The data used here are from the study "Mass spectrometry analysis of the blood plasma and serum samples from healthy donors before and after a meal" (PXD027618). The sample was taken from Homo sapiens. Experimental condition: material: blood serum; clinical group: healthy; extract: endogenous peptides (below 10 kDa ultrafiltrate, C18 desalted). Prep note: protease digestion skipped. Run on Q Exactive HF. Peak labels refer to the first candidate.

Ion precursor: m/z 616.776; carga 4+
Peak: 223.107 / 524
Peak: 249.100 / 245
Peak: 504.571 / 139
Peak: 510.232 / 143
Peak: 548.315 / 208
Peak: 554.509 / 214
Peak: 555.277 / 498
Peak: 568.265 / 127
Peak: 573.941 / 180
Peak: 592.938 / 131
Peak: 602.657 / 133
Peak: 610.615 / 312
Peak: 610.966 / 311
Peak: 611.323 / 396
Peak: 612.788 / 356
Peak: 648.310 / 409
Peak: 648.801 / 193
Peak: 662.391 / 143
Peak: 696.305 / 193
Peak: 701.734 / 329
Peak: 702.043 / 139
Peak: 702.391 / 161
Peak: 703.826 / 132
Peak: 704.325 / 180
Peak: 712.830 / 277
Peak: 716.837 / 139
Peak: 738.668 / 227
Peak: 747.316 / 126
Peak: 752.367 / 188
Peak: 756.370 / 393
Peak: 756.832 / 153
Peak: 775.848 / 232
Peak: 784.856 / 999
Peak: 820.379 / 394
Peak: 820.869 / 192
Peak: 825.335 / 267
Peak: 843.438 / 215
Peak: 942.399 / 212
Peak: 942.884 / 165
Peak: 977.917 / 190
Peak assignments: y5 548.315, y8 843.438, y10²⁺ 555.277, y11²⁺ 612.788, y12²⁺ 648.310, y13²⁺ 712.830, y14³⁺ 504.571, y15²⁺ 784.856, y16²⁺ 820.379, y18²⁺ 942.399, y19²⁺ 977.917, y21³⁺ 738.668, b4 510.232, b6 696.305, b7 825.335, y13-H2O²⁺ 703.826, y13-NH3²⁺ 704.325, y15-H2O²⁺ 775.848, a2 223.107, y12²⁺+i 648.801, y16²⁺+i 820.869, y18²⁺+i 942.884
Ranking:
1. SYKMADEAGSEADHEGTHSTKRG (confidence 0.99)
Modifications: none
Formula: C99H154N32O40S
Bond coverage: 13 of 22
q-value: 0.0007
From protein: Fibrinogen alpha chain (FGA, P02671)
Protein positions: 600-622
Observed mass: 2463.075 Da
Residues the ladder does not order: S1-Y2, K3-M4, H14-E15, G16-H18, S19-G23